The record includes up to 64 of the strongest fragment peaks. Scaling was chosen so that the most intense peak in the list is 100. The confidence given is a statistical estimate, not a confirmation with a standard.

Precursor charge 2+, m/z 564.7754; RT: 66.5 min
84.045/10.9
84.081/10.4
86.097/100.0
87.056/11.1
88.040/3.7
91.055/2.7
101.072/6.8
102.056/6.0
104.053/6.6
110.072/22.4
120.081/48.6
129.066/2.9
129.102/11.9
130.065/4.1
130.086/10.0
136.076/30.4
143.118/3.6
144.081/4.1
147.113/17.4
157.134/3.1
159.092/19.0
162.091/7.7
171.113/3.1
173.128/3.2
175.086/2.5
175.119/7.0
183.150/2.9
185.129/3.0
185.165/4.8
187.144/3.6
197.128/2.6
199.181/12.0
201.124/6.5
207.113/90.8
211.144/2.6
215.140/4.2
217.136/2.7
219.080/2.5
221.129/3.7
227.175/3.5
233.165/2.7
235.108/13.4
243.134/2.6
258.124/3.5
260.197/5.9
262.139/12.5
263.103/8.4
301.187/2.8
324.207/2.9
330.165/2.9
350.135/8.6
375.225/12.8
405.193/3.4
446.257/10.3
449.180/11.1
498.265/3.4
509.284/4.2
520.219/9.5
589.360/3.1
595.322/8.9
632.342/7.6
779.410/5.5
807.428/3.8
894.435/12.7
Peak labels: immonium K-17 = 84.081, immonium L/I = 86.097, immonium D = 88.040, immonium F = 120.081, y1-18 = 129.102, y1-17 = 130.086, y1 = 147.113, AL-28 internal = 157.134, immonium W = 159.092, AL internal = 185.129, a2 = 207.113, b2 = 235.108, WA internal = 258.124, y2 = 262.139, FD internal = 263.103, b3 = 350.135, y3 = 375.225, FWA internal = 405.193, y4 = 446.257, DFW internal = 449.180, DFWA internal = 520.219, y5 = 632.342, y6 = 779.410, y7 = 894.435
Possible identities:
* SFDFWALDK: firm, 99%
Elemental formula: C55H73N11O15
Monoisotopic mass: 1127.5288 Da
Precursor mass error: +6.6 ppm
Bond coverage: 7 of 8

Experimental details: Protease for the digest: trypsin. These are HCD spectra.